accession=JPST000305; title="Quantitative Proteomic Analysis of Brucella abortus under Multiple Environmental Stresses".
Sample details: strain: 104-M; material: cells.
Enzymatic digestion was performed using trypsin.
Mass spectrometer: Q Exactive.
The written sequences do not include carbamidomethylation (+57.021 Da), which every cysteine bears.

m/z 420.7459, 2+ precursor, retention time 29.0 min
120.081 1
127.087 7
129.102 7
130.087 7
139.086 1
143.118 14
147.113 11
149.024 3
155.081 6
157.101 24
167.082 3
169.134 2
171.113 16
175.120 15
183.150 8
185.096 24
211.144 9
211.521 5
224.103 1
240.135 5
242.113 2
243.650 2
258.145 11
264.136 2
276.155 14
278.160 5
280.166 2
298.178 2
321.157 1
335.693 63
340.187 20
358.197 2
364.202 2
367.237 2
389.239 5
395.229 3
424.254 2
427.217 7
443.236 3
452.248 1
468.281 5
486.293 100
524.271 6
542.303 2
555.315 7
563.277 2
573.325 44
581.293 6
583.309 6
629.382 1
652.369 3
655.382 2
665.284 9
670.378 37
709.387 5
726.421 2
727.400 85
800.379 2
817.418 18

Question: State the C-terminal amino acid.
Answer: Lysine, i.e. K.

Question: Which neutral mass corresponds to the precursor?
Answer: Take the m/z, subtract 1.00728, multiply what remains by 2, and you get 839.477 Da.

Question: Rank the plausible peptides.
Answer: LGPSPLEK
Match confidence: 99%

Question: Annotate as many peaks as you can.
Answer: 486.293 [y4]; 727.400 [y7]; 335.693 [y6(2+)]; 573.325 [y5]; 670.378 [y6]; 340.187 [PLE internal]; 171.113 [b2]; 276.155 [y2]; 143.118 [a2]; 147.113 [y1]; 258.145 [y2-18]; 211.144 [PL internal]; 183.150 [PL-28 internal]; 130.087 [y1-17]; 127.087 [GP-28 internal]; 129.102 [y1-18]; 555.315 [y5-18]; 427.217 [SPLE internal]; 524.271 [PSPLE internal]; 155.081 [GP internal]; 389.239 [y3]; 709.387 [y7-18]; 468.281 [y4-18]; 278.160 [y5-18(2+)]; 652.369 [y6-18]; 395.229 [PSPL internal]; 364.202 [y7(2+)]; 280.166 [SPL-18 internal]; 242.113 [GPS internal]; 243.650 [y4(2+)]; 424.254 [a5]; 298.178 [SPL internal]; 452.248 [b5]; 224.103 [GPS-18 internal]